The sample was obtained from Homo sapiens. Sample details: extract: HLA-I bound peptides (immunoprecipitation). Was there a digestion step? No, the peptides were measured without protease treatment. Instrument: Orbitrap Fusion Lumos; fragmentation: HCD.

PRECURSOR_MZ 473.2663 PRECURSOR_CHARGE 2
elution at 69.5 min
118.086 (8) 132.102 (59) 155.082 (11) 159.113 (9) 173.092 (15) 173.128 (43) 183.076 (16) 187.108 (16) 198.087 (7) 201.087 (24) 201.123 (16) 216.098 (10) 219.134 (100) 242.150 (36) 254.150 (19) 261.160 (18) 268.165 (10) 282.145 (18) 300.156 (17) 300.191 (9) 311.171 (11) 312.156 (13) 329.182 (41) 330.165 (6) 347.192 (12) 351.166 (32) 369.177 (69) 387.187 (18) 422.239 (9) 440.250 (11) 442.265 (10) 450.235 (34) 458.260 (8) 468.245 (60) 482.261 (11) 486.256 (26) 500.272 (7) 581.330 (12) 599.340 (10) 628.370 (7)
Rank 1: EAVSVIQSI - almost certain, 99%
PTMs: none; Elemental formula: C41H72N10O15; Mass error: +0.2 ppm; Share of listed intensity explained: 73%; Backbone bonds with an ion: 7 of 8; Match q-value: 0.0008; Residues whose order the peaks leave open: E1-A2
Peak labels: {"y2+": 219.134, "b4-H2O+": 369.177, "b5-H2O+": 468.245, "y1+": 132.102, "y3-H2O+": 329.182, "int IQ": 242.150, "b5+": 486.256, "b2+": 201.087, "b4+": 387.187, "b3-H2O+": 282.145, "b3+": 300.156, "int VS": 187.108, "y2-H2O+": 201.123, "b2-H2O+": 183.076, "a2+": 173.092, "y3+": 347.192, "b6-H2O+": 581.330, "int QS": 216.098, "b6+": 599.340, "y4-H2O+": 442.265, "int SVI": 300.191, "int VS-CO": 159.113, "a5+": 458.260, "int QS-H2O": 198.087, "y6-H2O+": 628.370, "y3-NH3+": 330.165}